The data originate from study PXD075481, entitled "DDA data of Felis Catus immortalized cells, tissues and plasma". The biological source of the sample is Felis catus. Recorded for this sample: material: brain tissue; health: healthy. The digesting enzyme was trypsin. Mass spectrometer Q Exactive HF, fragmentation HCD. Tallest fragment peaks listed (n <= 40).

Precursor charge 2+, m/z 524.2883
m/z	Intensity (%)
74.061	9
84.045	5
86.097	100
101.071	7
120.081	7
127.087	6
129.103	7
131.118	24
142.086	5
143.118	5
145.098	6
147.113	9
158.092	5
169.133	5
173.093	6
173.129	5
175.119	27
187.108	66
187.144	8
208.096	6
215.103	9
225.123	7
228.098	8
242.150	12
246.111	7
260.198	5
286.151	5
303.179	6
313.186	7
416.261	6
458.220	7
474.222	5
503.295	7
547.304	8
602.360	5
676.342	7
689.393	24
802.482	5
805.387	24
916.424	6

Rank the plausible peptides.
SGTISVNTLR - 0.99

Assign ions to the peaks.
y1 at 175.12, y4 at 503.30, y5 at 602.36, y6 at 689.39, y7 at 802.48, b3 at 246.11, y1-NH3 at 158.09, b3-H2O at 228.10, Imm-T at 74.06, Imm-L/I at 86.10
Likely also present: LQEEMLQR [z=2] - b2 at 242.15, y2 at 303.18, y3 at 416.26, y4 at 547.30, y5 at 676.34, y6 at 805.39